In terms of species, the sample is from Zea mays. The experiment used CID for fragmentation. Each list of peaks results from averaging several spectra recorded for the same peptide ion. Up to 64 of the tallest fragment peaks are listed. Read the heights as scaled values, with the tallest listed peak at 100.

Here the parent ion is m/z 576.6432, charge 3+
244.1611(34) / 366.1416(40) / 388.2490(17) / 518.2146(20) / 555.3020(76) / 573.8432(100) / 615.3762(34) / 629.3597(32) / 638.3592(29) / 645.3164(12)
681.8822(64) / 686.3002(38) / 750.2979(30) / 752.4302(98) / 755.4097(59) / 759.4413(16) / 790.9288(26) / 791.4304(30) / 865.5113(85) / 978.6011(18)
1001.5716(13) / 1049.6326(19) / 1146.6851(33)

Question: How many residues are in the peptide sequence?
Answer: Peptide length = 15 residues.

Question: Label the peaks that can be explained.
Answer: 388.2490: y3 +LQK, 615.3762: y5 +NL, 752.4302: y6 +H, 865.5113: y7 +L, 978.6011: y8 +I, 1049.6326: y9 +A, 1146.6851: y10 +P, 573.8432: y10++, 638.3592: y11++ +E, 681.8822: y12++ +S, 755.4097: y13++ +F, 790.9288: y14++ +A, 366.1416: b3 +M(ox)AF, 750.2979: b7, 629.3597: y11-H2O++, 518.2146: b5-CH4SO, 686.3002: b7-CH4SO, 555.3020: prec-CH4SO+++, 791.4304: y14++ isotope

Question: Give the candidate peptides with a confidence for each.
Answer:
1) M(ox)AFSEPAILHNLLQK | confident

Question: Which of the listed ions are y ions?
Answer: y3, y5, y6, y7, y8, y9, y10, y11, y12, y13 and y14.

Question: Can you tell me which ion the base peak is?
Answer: m/z 573.8432 corresponds to y10++, i.e. the last 10 residues (PAILHNLLQK), charge 2+.